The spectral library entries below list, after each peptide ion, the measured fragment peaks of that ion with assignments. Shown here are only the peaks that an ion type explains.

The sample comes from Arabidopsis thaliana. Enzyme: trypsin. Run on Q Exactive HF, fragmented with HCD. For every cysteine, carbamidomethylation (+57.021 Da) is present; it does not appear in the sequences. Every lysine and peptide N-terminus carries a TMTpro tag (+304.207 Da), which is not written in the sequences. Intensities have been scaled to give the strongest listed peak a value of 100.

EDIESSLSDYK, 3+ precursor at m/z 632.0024
102.0554(51) [imm E]
136.0758(58) [imm Y]
173.1286(8) [SL-CO internal]
183.1131(6) [SL-H2O internal]
201.1235(14) [SL internal]
203.0662(6) [SD internal]
305.2141(38) [tag ion]
307.6944(6) [y2²⁺]
434.2555(10) [b1]
451.3198(100) [y1]
549.2840(85) [b2]
614.3828(50) [y2]
634.3712(8) [a3]
662.3674(78) [b3]
729.4103(23) [y3]
791.4101(33) [b4]
816.4410(34) [y4]
860.4315(20) [b5-H2O]
878.4432(13) [b5]
947.4614(33) [b6-H2O]
965.4720(17) [b6]
ID confidence: 99%

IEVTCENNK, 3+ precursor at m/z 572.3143
102.0554(28) [imm E]
305.2142(52) [tag ion]
390.3034(16) [a1]
418.2984(54) [b1]
451.3199(76) [y1]
519.3467(8) [a2]
547.3415(100) [b2]
565.3631(22) [y2]
618.4147(9) [a3]
646.4096(50) [b3]
662.3778(11) [y3-NH3]
679.4050(13) [y3]
729.4474(20) [b4-H2O]
747.4575(19) [b4]
791.4238(8) [y4-NH3]
ID confidence: 99%